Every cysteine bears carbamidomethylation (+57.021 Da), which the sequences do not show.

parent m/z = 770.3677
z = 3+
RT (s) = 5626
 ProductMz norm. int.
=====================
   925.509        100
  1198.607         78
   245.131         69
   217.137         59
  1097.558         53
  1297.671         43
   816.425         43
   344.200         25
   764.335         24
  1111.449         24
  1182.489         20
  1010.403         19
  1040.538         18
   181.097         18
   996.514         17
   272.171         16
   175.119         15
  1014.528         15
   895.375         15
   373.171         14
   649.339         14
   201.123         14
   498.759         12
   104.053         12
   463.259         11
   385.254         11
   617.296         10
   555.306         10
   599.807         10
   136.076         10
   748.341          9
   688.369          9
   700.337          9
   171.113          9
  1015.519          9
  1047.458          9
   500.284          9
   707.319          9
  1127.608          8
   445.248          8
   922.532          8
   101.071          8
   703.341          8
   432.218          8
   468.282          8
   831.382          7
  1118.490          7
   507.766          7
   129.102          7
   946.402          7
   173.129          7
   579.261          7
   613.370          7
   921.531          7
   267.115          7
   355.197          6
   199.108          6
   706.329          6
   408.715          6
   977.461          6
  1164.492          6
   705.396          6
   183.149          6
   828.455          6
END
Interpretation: IPSAVGYQPTLATDMGQM[+15.9949]QER
Estimated probability: 0.98
Matched intensity: 31%; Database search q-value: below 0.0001; Precursor neutral mass: 2308.081 Da; Order not fixed by the main ion series: I1-V5, G6-Y7, P9-T10, Q19-E20
Fragment ions: [(101.071, "imm Q"), (104.053, "imm M"), (136.076, "imm Y"), (175.119, "y1"), (183.149, "a2"), (355.197, "PSAV internal"), (432.218, "y3"), (468.282, "b5"), (579.261, "y4"), (688.369, "b7"), (700.337, "y6-CH4SO"), (707.319, "y5"), (764.335, "y6"), (816.425, "b8"), (831.382, "y7-CH4SO"), (895.375, "y7"), (946.402, "y8-CH4SO"), (996.514, "b10-H2O"), (1010.403, "y8"), (1014.528, "b10"), (1047.458, "y9-CH4SO"), (1111.449, "y9"), (1118.490, "y10-CH4SO"), (1127.608, "b11"), (1182.489, "y10")]

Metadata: The digesting enzyme was trypsin. MS instrument: Orbitrap Exploris 480 | fragmentation: HCD.